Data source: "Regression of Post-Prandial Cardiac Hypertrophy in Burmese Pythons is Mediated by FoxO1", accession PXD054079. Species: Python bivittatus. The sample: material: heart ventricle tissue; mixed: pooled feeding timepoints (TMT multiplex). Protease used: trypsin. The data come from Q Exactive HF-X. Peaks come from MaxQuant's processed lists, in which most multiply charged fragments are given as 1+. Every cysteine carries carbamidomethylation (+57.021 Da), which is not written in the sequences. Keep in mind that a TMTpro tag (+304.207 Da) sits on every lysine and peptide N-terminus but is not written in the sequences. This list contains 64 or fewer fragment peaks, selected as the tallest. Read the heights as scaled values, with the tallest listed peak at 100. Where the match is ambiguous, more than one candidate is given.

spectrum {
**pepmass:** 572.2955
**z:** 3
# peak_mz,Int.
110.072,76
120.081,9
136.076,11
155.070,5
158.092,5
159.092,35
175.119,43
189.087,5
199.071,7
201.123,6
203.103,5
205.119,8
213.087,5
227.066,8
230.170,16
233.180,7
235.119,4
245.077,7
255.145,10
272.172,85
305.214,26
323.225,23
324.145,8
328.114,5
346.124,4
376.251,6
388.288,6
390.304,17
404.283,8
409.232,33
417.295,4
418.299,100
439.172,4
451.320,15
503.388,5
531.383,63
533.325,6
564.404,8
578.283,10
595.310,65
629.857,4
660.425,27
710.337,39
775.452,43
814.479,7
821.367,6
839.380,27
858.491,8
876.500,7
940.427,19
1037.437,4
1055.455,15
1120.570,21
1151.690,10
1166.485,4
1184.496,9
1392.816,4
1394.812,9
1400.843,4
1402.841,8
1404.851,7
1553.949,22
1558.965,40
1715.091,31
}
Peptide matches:
1. LIEDTEDWHPR, probability 0.99
Modified residues: only the fixed ones | Elemental formula: C70[13C]7H116N18[15N]2O24 | Explained intensity: 74% | Bonds covered: 10 of 10 | Protein match: PDZ and LIM domain protein 5 isoform X1 (PDLIM5, A0A9F5IT30) | Location: 267-277 | Protein's organism: Python bivittatus | Residues the ladder does not order: none
Assigned peaks: imm H at 110.072, y1-17 at 158.092, imm W at 159.092, y1 at 175.119, y3^2 at 205.119, internal ED-18 at 227.066, internal HP at 235.119, internal ED at 245.077, y2-17 at 255.145, y2 at 272.172, whole tag at 305.214, internal WH at 324.145, internal EDT-18 at 328.114, internal EDT at 346.124, a1 at 390.304, y3 at 409.232, b1 at 418.299, internal DWH at 439.172, a2 at 503.388, b2 at 531.383, y4-17 at 578.283, y4 at 595.310, b3 at 660.425, y5 at 710.337, b4 at 775.452, y6-18 at 821.367, y6 at 839.380, b5-18 at 858.491, b5 at 876.500, y7 at 940.427, y8-18 at 1037.437, y8 at 1055.455, b7 at 1120.570, y9-18 at 1166.485, y9 at 1184.496